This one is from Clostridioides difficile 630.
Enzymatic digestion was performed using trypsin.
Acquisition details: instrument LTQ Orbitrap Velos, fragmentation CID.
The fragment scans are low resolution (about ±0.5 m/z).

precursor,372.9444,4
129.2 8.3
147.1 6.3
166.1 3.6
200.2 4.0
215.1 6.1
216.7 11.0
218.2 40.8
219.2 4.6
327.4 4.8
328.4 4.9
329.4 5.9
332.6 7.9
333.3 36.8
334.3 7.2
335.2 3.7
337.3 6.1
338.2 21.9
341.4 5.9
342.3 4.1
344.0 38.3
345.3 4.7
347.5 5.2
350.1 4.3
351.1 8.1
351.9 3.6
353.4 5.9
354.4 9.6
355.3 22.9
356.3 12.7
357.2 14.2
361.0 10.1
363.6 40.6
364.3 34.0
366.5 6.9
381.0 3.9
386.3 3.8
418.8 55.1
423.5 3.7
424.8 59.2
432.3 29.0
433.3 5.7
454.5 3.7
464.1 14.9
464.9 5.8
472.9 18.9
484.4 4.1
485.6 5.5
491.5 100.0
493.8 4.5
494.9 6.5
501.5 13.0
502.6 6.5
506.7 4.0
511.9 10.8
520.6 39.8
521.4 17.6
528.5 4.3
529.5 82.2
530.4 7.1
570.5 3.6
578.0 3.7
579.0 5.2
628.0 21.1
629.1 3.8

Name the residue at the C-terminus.
That is lysine (K).

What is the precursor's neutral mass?
The expression (m/z − 1.00728) × 4 evaluates to 1487.748 Da.

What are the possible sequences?
QKEDGKEEIVDAK, probability 99%

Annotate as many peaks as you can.
147.1 y1 +K, 218.2 y2 +A, 333.3 y3 +D, 432.3 y4 +V, 216.7 y4++, 386.3 b3 +QKE, 501.5 b4 +D, 344.0 b6++ +GK, 472.9 b8++ +EE, 529.5 b9++ +I, 424.8 b11+++ +VD, 129.2 y1-H2O or b2++, 433.3 y4 13C

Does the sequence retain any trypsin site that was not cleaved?
2, located after K2 and K6.

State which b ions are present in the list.
b3, b4, b6, b8, b9 and b11.